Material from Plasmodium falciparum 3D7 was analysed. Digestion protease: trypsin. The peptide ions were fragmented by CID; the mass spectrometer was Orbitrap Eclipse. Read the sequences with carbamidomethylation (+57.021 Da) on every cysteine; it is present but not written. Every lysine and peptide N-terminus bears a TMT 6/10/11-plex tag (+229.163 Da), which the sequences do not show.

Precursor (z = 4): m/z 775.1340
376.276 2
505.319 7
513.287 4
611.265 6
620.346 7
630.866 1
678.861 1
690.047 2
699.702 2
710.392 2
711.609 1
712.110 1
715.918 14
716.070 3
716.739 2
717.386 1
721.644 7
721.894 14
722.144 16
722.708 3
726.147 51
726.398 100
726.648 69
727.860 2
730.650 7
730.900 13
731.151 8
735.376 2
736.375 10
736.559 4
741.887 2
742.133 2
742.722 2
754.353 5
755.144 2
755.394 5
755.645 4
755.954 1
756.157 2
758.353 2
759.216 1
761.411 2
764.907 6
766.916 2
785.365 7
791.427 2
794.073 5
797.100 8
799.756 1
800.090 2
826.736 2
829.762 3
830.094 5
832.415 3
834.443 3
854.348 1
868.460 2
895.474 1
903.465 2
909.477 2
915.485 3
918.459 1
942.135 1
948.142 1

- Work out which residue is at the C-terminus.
  Lysine (K).

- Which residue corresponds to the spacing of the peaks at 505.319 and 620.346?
  Measured gap 115.027 versus residue mass 115.027: a match to aspartate (D).

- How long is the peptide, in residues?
  It contains 18 residues.

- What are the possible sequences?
  S[Phospho]VDNEKNEDGIKS[Phospho]VDDEK - 99%

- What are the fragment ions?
  376.276 → y1
505.319 → y2
513.287 → b3-H3PO4
611.265 → b3
620.346 → y3
630.866 → y7-H3PO4(2+)
678.861 → b8-H3PO4(2+)
699.702 → b12(3+)
715.918 → y9-H3PO4(2+)
735.376 → y4
736.375 → b9-H3PO4(2+)
764.907 → y9(2+)
785.365 → b9(2+)
826.736 → b15(3+)
829.762 → y15(3+)
830.094 → y15(3+) 13C
834.443 → y5
854.348 → b5
903.465 → y6-H3PO4

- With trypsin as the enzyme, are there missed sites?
  The enzyme failed to cut after K6 and K12, giving a count of 2.

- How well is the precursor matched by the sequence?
  The expected m/z is 775.1342, making the error -0.2 ppm.